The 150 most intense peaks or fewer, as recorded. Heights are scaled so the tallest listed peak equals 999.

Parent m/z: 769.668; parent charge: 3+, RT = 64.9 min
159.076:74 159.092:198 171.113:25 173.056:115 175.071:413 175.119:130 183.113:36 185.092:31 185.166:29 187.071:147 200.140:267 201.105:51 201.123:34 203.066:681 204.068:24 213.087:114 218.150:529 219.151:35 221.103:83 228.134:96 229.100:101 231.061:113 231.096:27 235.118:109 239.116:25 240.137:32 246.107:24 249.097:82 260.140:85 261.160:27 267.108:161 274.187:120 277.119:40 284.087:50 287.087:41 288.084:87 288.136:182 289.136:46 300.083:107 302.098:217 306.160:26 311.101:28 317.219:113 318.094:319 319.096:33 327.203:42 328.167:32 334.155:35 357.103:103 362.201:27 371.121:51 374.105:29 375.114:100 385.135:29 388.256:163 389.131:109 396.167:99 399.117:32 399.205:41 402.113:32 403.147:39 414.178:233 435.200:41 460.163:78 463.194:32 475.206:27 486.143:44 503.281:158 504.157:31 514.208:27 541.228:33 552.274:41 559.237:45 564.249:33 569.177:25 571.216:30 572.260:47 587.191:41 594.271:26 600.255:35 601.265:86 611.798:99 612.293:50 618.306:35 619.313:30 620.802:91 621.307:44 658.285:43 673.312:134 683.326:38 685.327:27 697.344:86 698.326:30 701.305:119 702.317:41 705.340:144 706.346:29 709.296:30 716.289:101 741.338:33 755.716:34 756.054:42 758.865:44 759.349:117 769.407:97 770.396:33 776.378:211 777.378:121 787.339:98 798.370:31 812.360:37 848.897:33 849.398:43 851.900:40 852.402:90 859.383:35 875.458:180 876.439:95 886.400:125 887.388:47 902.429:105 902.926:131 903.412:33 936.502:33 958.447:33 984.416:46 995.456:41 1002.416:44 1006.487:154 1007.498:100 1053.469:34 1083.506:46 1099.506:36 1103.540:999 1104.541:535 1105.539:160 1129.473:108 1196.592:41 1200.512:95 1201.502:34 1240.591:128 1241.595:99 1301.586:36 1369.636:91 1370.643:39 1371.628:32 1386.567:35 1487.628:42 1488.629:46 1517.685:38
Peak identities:
mz,ion
1103.540,y11+
203.066,b2+
1104.541,y11+ isotope
218.150,y2+
175.071,a2+
318.094,b3+
200.140,y2-H2O+
414.178,int(FEH)
302.098,int(DGE)
776.378,y8+
159.092,imm. W
288.136,int(TW)
388.256,y4+
267.108,int(EH)
1105.539,y11+ 2nd isotope
503.281,y5+
1006.487,y10+
187.071,int(GE)
705.340,y7+
902.926,y16++ isotope
1240.591,y12+
777.378,y8+ isotope
759.349,y8-NH3+
173.056,int(DG)
213.087,int(ET-H2O)
231.061,int(DD)
317.219,y3+
389.131,int(ASDD)
235.118,int(HP)
300.083,b3-H2O+
902.429,y16++
357.103,b4-H2O+
229.100,int(PM)
1007.498,y10+ isotope
375.114,b4+
396.167,int(FEH-H2O)
611.798,y12-H2O++
1241.595,y12+ isotope
1369.636,y13+
620.802,y12++
288.084,int(DDG)
601.265,int(PMVASD)
260.140,int(TW-CO)
249.097,int(EH-H2O)
159.076,int(AS)
201.105,int(PM-CO)
284.087,int(DGE-H2O)
289.136,int(TW) isotope
621.307,y12++ isotope
486.143,b5-H2O+
758.865,y14++
995.456,y18++
587.191,b6-H2O+
552.274,y11++
702.317,y19+++
435.200,int(TWF)
399.205,int(PMVA)
851.900,y15++
277.119,int(FE)
403.147,int(DGET)
1370.643,y13+ isotope
334.155,int(WF)
219.151,y2+ isotope
600.255,int(WFEH)
618.306,y6+
201.123,y2-NH3+
319.096,b3+ isotope
564.249,int(ETWF)
463.194,int(WFE)
328.167,int(PMV)
504.157,b5+
706.346,y7+ isotope
231.096,int(ET)
685.327,y13++
306.160,int(WF-CO)
239.116,int(EH-CO)
171.113,int(VA)
204.068,b2+ isotope
What it could be:
- SDDGETWFEHPMVASDDAVAK | 99%
Chemical formula: C99H143N25O37S; Intensity explained: 72%; Bonds covered: 17 of 20; Neutral mass: 2305.982 Da; Order not fixed by the main ion series: S1-D2, M12-V13, A20-K21

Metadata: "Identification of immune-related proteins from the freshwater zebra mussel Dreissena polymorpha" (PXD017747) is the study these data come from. Sample species: Dreissena polymorpha. Protein digestion was performed with trypsin. Analysis was carried out on Q Exactive HF.